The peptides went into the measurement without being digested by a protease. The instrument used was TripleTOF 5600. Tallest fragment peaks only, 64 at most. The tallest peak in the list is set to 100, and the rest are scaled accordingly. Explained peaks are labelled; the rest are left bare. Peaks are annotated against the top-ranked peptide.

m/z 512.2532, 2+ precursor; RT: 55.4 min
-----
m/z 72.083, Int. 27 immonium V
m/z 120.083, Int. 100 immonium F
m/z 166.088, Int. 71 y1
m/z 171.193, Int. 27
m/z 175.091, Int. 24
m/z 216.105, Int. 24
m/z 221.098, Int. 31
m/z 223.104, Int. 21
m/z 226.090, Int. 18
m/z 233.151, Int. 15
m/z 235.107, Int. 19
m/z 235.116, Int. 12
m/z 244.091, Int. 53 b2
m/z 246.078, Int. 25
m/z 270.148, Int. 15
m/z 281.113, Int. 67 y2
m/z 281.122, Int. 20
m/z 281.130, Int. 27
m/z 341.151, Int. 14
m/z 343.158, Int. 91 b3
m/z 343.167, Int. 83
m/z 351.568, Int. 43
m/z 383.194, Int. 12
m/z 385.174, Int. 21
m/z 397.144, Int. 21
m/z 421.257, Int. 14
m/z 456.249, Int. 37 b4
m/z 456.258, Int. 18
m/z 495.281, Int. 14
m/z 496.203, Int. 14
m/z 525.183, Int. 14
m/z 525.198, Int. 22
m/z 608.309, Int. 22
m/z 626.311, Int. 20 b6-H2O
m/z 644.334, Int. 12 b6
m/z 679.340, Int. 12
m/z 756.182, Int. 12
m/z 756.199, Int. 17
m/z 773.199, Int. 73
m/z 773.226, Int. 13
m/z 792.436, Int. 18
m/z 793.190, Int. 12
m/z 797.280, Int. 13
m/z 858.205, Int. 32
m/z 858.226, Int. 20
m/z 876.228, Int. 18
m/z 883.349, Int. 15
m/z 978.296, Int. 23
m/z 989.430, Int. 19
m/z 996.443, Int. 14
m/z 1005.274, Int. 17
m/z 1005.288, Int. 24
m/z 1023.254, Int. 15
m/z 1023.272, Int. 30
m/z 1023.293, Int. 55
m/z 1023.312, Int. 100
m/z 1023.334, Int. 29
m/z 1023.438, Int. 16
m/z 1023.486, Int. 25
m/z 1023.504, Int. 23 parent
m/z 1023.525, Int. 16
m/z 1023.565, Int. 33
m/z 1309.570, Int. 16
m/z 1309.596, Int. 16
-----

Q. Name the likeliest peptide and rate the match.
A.
1. NEVLSTVDF, probability 99%

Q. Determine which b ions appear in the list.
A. b2, b3, b4 and b6.